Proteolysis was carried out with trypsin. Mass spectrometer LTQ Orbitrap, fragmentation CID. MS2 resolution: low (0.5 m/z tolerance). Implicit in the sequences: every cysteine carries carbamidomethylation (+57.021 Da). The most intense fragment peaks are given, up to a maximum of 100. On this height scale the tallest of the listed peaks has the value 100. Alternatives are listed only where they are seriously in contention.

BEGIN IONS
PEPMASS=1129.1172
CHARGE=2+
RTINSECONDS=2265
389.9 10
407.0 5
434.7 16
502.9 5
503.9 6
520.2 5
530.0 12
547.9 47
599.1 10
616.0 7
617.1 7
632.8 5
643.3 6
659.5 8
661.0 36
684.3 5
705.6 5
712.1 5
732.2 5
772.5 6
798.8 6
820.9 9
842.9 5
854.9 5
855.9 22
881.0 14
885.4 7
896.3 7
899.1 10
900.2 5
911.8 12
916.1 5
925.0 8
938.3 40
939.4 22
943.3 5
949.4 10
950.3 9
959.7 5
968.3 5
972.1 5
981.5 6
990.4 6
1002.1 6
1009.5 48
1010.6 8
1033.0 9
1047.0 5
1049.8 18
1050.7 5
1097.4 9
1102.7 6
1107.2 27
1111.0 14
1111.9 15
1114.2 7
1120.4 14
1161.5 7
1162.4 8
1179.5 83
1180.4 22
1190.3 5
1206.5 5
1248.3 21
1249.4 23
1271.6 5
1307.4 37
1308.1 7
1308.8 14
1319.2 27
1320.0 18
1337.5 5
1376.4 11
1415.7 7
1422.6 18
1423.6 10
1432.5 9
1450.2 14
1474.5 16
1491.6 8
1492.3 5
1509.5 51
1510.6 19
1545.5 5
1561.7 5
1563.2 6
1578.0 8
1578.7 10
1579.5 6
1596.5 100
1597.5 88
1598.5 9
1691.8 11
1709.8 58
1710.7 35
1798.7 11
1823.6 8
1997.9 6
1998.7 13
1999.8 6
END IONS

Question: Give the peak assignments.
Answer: {"y8": 881.0, "y9": 938.3, "y10": 1009.5, "y12": 1179.5, "y13": 1307.4, "y14": 1422.6, "y15": 1509.5, "y16": 1596.5, "y17": 1709.8, "y18^2": 911.8, "y19^2": 968.3, "y20^2": 1049.8, "b5": 547.9, "b12": 1248.3, "b14": 1376.4, "b20": 1997.9, "y12-H2O": 1161.5, "y12-NH3": 1162.4, "y15-H2O": 1491.6, "a4": 407.0, "a5": 520.2, "a11": 1107.2, "b5-H2O or y5-NH3": 530.0, "y6 or b6": 661.0, "b17^2 or y17^2": 855.9, "b16-H2O or y16-H2O": 1578.7, "y9 iso1": 939.4, "y10 iso1": 1010.6, "y12 iso1": 1180.4, "y14 iso1": 1423.6, "y15 iso1": 1510.6, "y16 iso1": 1597.5, "y17 iso1": 1710.7}

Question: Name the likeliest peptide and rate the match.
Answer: TGYLIISSDKGLAGGYNSSILK (99%)

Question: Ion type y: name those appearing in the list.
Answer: y8, y9, y10, y12, y13, y14, y15, y16, y17, y18, y19 and y20.

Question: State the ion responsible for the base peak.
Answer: At m/z 1596.5 the ion is y16, which denotes the last 16 residues (SSDKGLAGGYNSSILK), charge 1+.